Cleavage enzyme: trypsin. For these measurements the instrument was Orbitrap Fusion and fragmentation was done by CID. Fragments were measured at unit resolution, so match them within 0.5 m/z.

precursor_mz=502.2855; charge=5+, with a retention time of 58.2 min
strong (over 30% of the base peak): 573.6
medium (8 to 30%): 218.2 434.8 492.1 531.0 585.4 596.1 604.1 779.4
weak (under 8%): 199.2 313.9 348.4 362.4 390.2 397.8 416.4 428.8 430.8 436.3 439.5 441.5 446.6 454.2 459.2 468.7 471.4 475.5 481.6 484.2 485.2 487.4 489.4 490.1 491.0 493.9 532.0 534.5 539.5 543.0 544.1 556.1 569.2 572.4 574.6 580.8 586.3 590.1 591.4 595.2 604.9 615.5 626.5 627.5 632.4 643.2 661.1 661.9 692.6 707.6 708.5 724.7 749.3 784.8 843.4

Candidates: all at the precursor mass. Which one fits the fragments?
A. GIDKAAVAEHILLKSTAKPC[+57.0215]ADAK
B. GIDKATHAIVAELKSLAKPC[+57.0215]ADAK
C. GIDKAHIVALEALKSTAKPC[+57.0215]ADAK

B

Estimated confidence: very high, 99%
Peaks accounted for:
218.2,y2
434.8,y12+++ or b13-H2O+++
485.2,b5
531.0,y10++
573.6,b17+++
596.1,y17+++
604.1,b12++